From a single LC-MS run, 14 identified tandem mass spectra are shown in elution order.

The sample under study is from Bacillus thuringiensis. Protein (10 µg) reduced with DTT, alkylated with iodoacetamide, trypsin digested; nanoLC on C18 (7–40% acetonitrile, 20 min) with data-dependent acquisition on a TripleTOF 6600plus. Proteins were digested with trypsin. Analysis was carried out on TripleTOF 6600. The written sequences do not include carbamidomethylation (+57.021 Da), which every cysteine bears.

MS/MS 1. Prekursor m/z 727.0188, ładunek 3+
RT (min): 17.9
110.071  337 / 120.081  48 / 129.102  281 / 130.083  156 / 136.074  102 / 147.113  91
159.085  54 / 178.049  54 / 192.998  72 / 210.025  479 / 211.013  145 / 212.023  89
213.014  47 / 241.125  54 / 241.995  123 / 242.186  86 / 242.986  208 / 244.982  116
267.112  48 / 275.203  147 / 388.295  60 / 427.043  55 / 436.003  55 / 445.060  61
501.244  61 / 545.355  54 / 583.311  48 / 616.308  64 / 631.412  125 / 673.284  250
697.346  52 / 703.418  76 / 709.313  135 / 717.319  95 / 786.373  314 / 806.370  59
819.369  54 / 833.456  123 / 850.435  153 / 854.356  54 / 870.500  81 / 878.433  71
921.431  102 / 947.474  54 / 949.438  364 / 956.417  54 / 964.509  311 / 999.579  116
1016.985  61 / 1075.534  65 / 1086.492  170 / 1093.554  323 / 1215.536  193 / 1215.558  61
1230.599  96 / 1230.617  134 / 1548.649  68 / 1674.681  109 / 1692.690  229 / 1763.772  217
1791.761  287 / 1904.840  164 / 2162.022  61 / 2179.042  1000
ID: TREGNDLYHEMSDSGVIKK
ID confidence: near certain
Precursor mass error: -1.4 ppm
Backbone bonds with an ion: 11 of 18
Protein match: ATP synthase subunit beta (atpD, Q6HAY0)
Taxon: Bacillus thuringiensis
Assigned peaks:
imm. H 110.071
y1-18 129.102
imm. Y 136.074
y1 147.113
b2-17 241.125
internal IK 242.186
y2 275.203
y3 388.295
y6 631.412
b6 673.284
y12(2+) 697.346
b12(2+) 717.319
b7 786.373
y9-17 947.474
b8 949.438
y9 964.509
b18(2+) 1016.985
y10-18 1075.534
b9 1086.492
y10 1093.554
b10 1215.536
y11 1230.617
b13 1548.649
b15-18 1674.681
b15 1692.690
a16 1763.772
b16 1791.761
b17 1904.840
parent 2179.042

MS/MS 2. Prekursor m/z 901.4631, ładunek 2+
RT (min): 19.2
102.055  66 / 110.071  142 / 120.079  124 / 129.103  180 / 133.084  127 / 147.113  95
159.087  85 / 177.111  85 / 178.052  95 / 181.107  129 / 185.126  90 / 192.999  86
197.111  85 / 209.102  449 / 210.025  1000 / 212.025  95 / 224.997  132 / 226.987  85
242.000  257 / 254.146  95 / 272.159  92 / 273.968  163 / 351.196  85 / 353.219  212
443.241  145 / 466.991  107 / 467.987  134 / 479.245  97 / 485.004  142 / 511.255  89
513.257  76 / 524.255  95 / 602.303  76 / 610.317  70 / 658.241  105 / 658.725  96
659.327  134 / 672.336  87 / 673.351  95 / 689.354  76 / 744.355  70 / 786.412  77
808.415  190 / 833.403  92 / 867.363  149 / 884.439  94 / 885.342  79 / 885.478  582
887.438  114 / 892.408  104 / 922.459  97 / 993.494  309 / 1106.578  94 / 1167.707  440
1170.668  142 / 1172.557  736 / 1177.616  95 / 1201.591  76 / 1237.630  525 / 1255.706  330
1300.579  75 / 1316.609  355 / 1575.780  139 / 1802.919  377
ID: HAPAFTAIANPTVNSYK
ID confidence: near certain
Precursor mass error: -2.3 ppm
Backbone bonds with an ion: 10 of 16
Assigned peaks:
imm. H 110.071
imm. F 120.079
y1-18 129.103
y1 147.113
a2 181.107
b2 209.102
y4 511.255
b5 524.255
y5 610.317
y7 808.415
y8 922.459
y9 993.494
y10 1106.578
y11 1177.616

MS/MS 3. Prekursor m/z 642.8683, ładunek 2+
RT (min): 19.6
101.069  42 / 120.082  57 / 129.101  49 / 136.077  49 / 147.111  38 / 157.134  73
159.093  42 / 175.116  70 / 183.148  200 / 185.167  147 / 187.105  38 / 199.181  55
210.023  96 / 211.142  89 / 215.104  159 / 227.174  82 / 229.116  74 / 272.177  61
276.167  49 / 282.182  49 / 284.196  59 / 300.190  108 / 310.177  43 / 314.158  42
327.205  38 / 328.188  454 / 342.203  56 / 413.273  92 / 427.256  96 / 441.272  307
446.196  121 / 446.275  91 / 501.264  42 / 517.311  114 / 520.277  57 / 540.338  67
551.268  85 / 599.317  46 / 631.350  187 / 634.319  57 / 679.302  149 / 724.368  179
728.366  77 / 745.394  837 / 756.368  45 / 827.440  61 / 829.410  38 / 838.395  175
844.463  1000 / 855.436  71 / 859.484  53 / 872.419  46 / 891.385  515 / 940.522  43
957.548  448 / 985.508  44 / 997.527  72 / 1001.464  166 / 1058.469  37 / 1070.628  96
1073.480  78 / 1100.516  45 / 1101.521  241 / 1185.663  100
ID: VDILVNNAGITR
ID confidence: near certain
Precursor mass error: +1.8 ppm
Backbone bonds with an ion: 10 of 11
Assigned peaks:
y1 175.116
a2 187.105
internal IL-28 199.181
b2 215.104
internal IL 227.174
y2 276.167
a3 300.190
b3-18 310.177
internal LVN 327.205
b3 328.188
internal DIL 342.203
a4 413.273
b4 441.272
y4 446.275
y5 517.311
b5 540.338
y6 631.350
y7-17 728.366
y7 745.394
y8-17 827.440
y8 844.463
y9-17 940.522
y9 957.548
y10 1070.628
y11 1185.663

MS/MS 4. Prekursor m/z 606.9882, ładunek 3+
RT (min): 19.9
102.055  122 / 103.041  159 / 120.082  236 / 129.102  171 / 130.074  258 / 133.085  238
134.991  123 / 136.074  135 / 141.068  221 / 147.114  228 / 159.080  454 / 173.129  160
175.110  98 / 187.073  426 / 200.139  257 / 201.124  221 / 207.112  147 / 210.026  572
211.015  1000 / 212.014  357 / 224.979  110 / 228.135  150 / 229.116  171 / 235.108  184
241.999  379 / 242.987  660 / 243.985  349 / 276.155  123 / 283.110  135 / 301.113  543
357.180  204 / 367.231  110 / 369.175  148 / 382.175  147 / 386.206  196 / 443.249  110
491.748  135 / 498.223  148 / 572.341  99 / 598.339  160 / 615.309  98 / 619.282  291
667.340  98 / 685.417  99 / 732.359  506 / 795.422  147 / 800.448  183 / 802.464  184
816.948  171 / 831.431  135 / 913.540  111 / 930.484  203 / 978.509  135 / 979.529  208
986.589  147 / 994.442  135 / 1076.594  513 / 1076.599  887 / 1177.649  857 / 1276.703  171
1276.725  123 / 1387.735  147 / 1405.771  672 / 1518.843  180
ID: GENIEVTPALKEYVEK
ID confidence: near certain
Precursor mass error: +0.9 ppm
Backbone bonds with an ion: 11 of 15
Assigned peaks:
imm. E 102.055
y1-18 129.102
imm. Y 136.074
y1 147.114
b2 187.073
y2 276.155
b3 301.113
internal ENI 357.180
internal IEVT 443.249
y5 667.340
y6 795.422
y14(2+) 816.948
y8 979.529
y9 1076.599
y10 1177.649
y11 1276.725
y12-18 1387.735
y12 1405.771
y13 1518.843

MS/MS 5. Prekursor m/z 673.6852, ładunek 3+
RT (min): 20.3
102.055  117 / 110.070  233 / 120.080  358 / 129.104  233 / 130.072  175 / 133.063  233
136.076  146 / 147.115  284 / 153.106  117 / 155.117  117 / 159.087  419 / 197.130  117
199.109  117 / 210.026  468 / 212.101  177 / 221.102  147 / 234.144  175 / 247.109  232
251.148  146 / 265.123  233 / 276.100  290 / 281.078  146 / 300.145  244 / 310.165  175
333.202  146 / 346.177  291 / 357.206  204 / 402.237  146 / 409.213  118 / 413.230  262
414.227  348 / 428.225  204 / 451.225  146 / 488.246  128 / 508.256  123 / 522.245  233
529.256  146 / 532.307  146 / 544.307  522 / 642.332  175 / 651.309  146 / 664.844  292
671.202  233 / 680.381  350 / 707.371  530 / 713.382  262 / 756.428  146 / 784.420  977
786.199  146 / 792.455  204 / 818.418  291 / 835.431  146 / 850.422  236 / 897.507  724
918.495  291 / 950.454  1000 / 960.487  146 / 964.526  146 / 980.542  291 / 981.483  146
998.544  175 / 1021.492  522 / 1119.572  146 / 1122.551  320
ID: KGDIDIAAITADQYPNVSK
ID confidence: near certain
Precursor mass error: +0.9 ppm
Backbone bonds with an ion: 12 of 18
Assigned peaks:
imm. Y 136.076
y1 147.115
b4-17(2+) 199.109
internal PN 212.101
y2 234.144
y7-18(2+) 409.213
b4 414.227
b5 529.256
y5 544.307
y6 707.371
b7 713.382
a8 756.428
b8 784.420
y7 835.431
b9 897.507
y8 950.454
b10-18 980.542
b10 998.544
y9 1021.492
y10 1122.551

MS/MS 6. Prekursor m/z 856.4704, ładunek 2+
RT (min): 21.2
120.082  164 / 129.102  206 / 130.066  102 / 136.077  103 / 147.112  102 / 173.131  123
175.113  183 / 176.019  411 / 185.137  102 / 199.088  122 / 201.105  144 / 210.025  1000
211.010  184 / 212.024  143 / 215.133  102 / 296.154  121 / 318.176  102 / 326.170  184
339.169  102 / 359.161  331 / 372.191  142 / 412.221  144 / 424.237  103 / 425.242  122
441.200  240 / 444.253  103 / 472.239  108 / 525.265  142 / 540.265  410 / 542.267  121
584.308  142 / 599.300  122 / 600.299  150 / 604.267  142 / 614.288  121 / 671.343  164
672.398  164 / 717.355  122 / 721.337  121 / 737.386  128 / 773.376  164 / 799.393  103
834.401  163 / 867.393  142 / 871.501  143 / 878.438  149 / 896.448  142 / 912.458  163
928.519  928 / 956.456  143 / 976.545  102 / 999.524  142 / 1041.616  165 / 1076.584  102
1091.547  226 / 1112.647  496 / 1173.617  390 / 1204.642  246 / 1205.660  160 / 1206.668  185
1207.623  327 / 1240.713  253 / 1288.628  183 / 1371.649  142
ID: GTAEIQAIGAGALNQAVK
ID confidence: very likely
Precursor mass error: -0.1 ppm
Backbone bonds with an ion: 8 of 17
Protein match: Stage V sporulation protein S (CAB88_19025, A0A0B5NWV0)
Taxon: Bacillus thuringiensis
Assigned peaks:
y1-18 129.102
y1 147.112
b4 359.161
b5 472.239
b6 600.299
b7 671.343
y6 672.398
y9 871.501
y10 928.519
y11 1041.616
y12 1112.647
y13 1240.713

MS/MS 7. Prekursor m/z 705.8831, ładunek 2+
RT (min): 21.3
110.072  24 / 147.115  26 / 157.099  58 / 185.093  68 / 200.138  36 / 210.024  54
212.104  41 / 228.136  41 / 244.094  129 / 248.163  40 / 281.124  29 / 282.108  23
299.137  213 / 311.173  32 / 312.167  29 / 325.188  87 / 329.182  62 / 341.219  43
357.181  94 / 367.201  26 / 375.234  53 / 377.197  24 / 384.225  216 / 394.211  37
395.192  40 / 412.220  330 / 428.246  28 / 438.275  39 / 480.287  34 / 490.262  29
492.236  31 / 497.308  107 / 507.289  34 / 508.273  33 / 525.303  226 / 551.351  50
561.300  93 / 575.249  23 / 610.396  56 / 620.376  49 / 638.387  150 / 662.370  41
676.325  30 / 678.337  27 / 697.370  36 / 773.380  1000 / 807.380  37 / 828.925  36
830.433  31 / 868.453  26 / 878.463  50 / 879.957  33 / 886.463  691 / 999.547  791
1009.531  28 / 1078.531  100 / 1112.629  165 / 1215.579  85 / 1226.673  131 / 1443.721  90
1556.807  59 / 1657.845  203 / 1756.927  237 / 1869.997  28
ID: SPNIILPDADLSR
ID confidence: near certain
Precursor mass error: +0.1 ppm
Backbone bonds with an ion: 10 of 12
Assigned peaks:
a2 157.099
b2 185.093
internal NI-28 200.138
internal PN 212.104
internal NI 228.136
b3-18 281.124
b3-17 282.108
b3 299.137
internal PNI 325.188
internal NII 341.219
y3 375.234
a4 384.225
b4-18 394.211
b4-17 395.192
b4 412.220
y4 490.262
a5 497.308
b5-18 507.289
b5-17 508.273
b5 525.303
y5 561.300
a6 610.396
b6-18 620.376
b6 638.387
y12(2+) 662.370
y6 676.325
parent-17(2+) 697.370
y7 773.380
y8-18 868.453
y8 886.463
y9 999.547
y10 1112.629
y11 1226.673

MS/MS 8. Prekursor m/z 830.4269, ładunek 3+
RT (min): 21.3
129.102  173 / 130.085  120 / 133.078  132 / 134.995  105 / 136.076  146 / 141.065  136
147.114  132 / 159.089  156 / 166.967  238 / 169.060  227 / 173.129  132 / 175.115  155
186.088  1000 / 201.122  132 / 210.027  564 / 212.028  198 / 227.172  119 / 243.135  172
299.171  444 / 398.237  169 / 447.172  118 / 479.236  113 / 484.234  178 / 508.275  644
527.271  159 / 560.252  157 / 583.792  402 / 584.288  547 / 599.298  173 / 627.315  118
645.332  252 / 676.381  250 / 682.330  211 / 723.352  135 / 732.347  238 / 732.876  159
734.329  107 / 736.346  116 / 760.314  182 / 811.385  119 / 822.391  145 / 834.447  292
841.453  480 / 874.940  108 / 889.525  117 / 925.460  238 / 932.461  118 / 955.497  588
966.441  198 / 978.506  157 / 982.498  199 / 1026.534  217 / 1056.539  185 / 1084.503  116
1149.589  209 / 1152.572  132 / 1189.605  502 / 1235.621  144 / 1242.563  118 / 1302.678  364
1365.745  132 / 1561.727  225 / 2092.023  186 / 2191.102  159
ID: GQIVELTTSEELYANPVHPYTK
ID confidence: near certain
Precursor mass error: +4.1 ppm
Backbone bonds with an ion: 13 of 21
Assigned peaks:
y1-18 129.102
y1-17 130.085
imm. Y 136.076
y1 147.114
b2-17 169.060
b2 186.088
internal EL 243.135
b3 299.171
b4 398.237
internal TSEE 447.172
y4 508.275
y5-18 627.315
y5 645.332
y7 841.453
y15(2+) 874.940
y16(2+) 925.460
y8 955.497
b18-18(2+) 982.498
y9 1026.534
y20(2+) 1152.572
y10 1189.605
y11 1302.678
y18 2092.023
y19 2191.102

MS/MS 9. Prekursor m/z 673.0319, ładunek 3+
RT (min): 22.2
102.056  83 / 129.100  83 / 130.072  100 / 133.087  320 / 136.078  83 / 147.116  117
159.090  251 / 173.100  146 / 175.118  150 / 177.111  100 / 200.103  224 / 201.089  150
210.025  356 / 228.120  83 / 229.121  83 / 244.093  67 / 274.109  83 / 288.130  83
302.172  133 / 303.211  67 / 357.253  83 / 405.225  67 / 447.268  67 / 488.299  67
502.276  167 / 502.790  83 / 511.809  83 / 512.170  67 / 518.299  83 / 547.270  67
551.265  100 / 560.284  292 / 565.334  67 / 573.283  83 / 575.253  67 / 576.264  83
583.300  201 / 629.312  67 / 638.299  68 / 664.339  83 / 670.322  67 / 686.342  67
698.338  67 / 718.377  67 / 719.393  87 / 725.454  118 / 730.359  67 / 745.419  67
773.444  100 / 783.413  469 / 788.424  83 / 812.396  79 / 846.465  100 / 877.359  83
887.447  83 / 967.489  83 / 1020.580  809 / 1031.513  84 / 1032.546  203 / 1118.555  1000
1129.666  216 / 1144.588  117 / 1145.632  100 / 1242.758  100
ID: AESGEMGILPGHIPTVAPLK
ID confidence: very likely
Precursor mass error: +1.2 ppm
Backbone bonds with an ion: 7 of 19
Protein match: ATP synthase epsilon chain (atpC, Q6HAY1)
Taxon: Bacillus thuringiensis
Assigned peaks:
imm. E 102.056
y1 147.116
b2 201.089
y3 357.253
y9(2+) 488.299
y11(2+) 565.334
b14-18(2+) 686.342
y7 725.454
y11 1129.666
y12 1242.758

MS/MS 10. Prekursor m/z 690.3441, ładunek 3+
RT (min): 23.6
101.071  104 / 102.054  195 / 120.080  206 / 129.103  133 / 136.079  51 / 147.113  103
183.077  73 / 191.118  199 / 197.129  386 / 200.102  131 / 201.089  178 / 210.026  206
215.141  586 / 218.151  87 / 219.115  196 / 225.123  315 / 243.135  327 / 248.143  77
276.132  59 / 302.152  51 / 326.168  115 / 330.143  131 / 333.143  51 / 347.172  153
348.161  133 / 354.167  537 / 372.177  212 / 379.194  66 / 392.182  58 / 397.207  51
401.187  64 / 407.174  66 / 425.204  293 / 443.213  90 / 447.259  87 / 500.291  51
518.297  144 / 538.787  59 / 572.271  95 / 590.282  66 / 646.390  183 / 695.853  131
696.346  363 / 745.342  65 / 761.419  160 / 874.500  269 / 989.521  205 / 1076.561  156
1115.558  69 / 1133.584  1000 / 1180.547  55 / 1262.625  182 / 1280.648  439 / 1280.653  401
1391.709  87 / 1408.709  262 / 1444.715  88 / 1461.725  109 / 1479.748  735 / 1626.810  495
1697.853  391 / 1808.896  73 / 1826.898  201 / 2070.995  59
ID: ELEAFAQFGSDLDKATQAK
ID confidence: near certain
Precursor mass error: -0.4 ppm
Backbone bonds with an ion: 16 of 18
Protein match: ATP synthase subunit alpha (atpA, Q6HAX7)
Taxon: Bacillus thuringiensis
Assigned peaks:
imm. Q 101.071
a1 102.054
imm. F 120.080
y1-18 129.103
y1 147.113
internal EA-18 183.077
internal AF-28 191.118
internal AQ 200.102
internal EA 201.089
a2 215.141
y2 218.151
internal AF 219.115
b2-18 225.123
b2 243.135
internal FAQ 347.172
b3-18 354.167
b3 372.177
b4-18 425.204
b4 443.213
y4 447.259
y5-18 500.291
y5 518.297
y10(2+) 538.787
b5-18 572.271
b5 590.282
y6 646.390
y13-18(2+) 695.853
y13-17(2+) 696.346
y7 761.419
y8 874.500
y9 989.521
y10 1076.561
y11-18 1115.558
y11 1133.584
y12-18 1262.625
y12 1280.648
y13 1408.709
y14-18 1461.725
y14 1479.748
y15 1626.810
y16 1697.853
y17-18 1808.896
y17 1826.898

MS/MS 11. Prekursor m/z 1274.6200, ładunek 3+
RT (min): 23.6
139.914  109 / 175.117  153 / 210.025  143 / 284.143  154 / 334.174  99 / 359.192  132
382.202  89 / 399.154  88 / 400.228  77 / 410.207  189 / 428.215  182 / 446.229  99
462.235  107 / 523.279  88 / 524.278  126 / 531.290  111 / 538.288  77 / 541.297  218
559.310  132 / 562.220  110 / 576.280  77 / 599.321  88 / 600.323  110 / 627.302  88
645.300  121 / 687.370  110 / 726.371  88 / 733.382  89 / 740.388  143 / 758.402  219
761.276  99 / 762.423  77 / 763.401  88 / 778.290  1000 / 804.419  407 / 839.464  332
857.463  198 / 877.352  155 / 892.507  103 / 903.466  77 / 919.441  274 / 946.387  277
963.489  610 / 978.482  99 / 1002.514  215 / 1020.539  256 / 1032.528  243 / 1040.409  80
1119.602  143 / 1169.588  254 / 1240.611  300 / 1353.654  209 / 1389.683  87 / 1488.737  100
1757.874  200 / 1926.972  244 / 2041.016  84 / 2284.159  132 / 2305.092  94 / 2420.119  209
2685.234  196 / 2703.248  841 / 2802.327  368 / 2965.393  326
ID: GSITSIQAVYVPADDYTDPAPATTFAHLDATTNLER
ID confidence: near certain
Precursor mass error: -1.3 ppm
Backbone bonds with an ion: 22 of 35
Protein match: ATP synthase subunit beta (atpD, Q6HAY0)
Taxon: Bacillus thuringiensis
Assigned peaks:
y1 175.117
internal AVY 334.174
b4 359.192
b5-18 428.215
b5 446.229
internal QAVY 462.235
y4 531.290
b6-18 541.297
b6 559.310
b7 687.370
y6 733.382
b8-18 740.388
b8 758.402
y7 804.419
b9-18 839.464
b9 857.463
y8 919.441
y18(2+) 963.489
b10-18 1002.514
b10 1020.539
y9 1032.528
b11 1119.602
y10 1169.588
y11 1240.611
y13 1488.737
y16 1757.874
y19 2041.016
y21 2305.092
y22 2420.119
y25-18 2685.234
y25 2703.248
y26 2802.327
y27 2965.393

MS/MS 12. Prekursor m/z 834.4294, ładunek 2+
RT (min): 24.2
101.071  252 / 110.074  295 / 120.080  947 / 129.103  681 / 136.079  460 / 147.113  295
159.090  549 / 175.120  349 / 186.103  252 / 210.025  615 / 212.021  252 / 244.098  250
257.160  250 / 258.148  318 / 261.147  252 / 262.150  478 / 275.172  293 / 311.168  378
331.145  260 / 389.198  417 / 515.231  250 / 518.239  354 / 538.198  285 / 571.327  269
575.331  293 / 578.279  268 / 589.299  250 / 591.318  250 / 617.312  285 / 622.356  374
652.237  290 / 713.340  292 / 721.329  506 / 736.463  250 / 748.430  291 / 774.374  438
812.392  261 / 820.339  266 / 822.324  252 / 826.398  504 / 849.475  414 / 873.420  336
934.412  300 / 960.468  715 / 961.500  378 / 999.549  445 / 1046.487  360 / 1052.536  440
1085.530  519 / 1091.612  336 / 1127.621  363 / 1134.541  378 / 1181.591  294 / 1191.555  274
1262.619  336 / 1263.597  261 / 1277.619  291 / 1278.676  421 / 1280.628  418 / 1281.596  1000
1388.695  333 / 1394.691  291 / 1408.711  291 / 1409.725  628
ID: KMMDANEIISFIQK
ID confidence: very likely
Precursor mass error: +1.2 ppm
Backbone bonds with an ion: 6 of 13
Protein match: 2,3,4,5-tetrahydropyridine-2,6-dicarboxylate N-acetyltransferase (dapH, Q6HEI4)
Taxon: Bacillus thuringiensis
Assigned peaks:
imm. Q 101.071
imm. F 120.080
y1-18 129.103
y1 147.113
y2-18 257.160
y2-17 258.148
y2 275.172
y5 622.356
b7 820.339
y9 1091.612
y12 1408.711

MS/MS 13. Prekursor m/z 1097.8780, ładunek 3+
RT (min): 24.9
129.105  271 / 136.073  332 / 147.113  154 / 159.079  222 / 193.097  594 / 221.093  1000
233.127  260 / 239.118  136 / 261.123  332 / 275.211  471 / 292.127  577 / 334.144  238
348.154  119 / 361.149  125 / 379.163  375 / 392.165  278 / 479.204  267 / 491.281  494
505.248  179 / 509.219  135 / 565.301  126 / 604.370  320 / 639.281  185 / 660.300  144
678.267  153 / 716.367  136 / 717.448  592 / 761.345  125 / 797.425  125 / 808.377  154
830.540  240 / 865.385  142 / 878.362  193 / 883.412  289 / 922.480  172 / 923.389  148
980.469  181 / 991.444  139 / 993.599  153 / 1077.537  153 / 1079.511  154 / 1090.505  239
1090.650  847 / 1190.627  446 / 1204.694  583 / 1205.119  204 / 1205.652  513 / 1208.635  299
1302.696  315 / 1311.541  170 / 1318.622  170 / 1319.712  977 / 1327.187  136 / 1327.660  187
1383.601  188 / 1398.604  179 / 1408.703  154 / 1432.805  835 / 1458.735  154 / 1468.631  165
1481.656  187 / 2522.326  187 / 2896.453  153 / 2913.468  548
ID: GYASPYMITDSDKMEAVLDNPYILITDKK
ID confidence: near certain
Precursor mass error: +0.9 ppm
Backbone bonds with an ion: 18 of 28
Protein match: Chaperonin GroEL (groEL, Q6HPC7)
Taxon: Bacillus thuringiensis
Assigned peaks:
imm. Y 136.073
y1 147.113
internal AS 159.079
a2 193.097
b2 221.093
internal PY-28 233.127
internal PY 261.123
y2 275.211
b3 292.127
internal SPY 348.154
b4-18 361.149
b4 379.163
internal PYM 392.165
y4 491.281
internal PYMI 505.248
y5 604.370
b6 639.281
y6 717.448
y7 830.540
b8-18 865.385
b8 883.412
y8 993.599
y9 1090.650
y10 1204.694
y21(2+) 1205.119
y11-17 1302.696
y11 1319.712
y23(2+) 1327.187
y24(2+) 1408.703
y12 1432.805
y22 2522.326
y25-17 2896.453
y25 2913.468

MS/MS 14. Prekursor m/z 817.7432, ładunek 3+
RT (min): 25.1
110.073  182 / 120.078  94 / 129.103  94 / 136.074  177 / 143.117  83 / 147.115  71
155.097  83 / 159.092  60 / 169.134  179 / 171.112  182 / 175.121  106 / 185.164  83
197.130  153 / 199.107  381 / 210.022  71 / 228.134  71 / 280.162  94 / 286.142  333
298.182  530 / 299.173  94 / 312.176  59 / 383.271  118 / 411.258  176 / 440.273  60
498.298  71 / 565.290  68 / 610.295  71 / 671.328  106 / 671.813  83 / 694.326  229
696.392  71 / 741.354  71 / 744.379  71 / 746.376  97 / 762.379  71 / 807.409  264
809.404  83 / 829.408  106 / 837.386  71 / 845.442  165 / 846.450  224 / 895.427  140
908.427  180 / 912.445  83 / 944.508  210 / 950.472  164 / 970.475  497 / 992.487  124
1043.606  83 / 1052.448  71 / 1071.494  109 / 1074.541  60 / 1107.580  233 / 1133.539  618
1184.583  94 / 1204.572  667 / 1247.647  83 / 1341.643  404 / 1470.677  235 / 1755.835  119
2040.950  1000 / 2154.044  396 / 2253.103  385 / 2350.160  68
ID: TPVIGLDVWEHAYYLNYQNR
ID confidence: near certain
Precursor mass error: +2.4 ppm
Backbone bonds with an ion: 14 of 19
Assigned peaks:
imm. H 110.073
imm. Y 136.074
imm. W 159.092
internal PV-28 169.134
a2 171.112
y1 175.121
internal PV 197.130
b2 199.107
internal LN 228.134
b3-18 280.162
internal GLD 286.142
b3 298.182
b4 411.258
y10(2+) 671.328
y5 694.326
b7 696.392
y6 807.409
y7 970.475
y15(2+) 992.487
y8 1133.539
y9 1204.572
b11 1247.647
y10 1341.643
y11 1470.677
y13 1755.835
y16 2040.950
y17 2154.044
y18 2253.103
y19 2350.160